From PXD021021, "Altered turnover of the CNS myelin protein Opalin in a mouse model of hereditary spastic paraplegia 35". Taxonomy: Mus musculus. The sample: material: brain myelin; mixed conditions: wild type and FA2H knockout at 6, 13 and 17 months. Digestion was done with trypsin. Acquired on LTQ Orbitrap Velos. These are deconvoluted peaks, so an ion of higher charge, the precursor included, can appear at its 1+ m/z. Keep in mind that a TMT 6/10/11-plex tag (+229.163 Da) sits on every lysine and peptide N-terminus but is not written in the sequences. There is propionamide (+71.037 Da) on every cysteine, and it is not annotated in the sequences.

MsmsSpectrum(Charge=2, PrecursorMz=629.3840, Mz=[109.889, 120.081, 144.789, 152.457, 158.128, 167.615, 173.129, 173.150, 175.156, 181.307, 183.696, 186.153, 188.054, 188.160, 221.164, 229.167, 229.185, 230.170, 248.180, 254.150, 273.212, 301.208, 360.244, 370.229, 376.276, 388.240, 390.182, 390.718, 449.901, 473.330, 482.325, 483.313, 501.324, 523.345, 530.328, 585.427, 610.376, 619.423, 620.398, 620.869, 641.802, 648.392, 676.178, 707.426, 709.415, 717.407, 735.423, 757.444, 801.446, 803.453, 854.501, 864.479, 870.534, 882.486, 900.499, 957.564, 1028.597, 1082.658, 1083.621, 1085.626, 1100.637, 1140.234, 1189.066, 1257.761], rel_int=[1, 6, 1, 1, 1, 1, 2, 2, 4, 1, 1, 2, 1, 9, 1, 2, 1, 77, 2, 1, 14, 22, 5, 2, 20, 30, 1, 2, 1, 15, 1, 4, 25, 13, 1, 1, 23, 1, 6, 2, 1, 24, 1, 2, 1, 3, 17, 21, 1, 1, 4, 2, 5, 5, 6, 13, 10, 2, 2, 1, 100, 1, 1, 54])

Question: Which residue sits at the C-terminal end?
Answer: The residue is lysine (K).

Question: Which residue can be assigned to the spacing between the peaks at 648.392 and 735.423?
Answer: Difference 87.031, in line with serine (S) (residue mass 87.032).

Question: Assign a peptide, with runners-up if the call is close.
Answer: ASLFSFK (confident, 99%)

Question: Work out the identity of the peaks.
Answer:
  120.081 immonium F
  230.170 cleaved tag
  273.212 a(1)+
  301.208 b(1)+
  360.244 a(2)+
  370.229 b(2)-H2O+
  376.276 y(1)+
  388.240 b(2)+
  473.330 a(3)+
  483.313 b(3)-H2O+
  501.324 b(3)+
  523.345 y(2)+
  610.376 y(3)+
  620.398 a(4)+
  620.869 parent-NH3++
  648.392 b(4)+
  707.426 a(5)+
  717.407 b(5)-H2O+
  735.423 b(5)+
  757.444 y(4)+
  854.501 a(6)+
  864.479 b(6)-H2O+
  870.534 y(5)+
  882.486 b(6)+
  957.564 y(6)+
  1257.761 parent+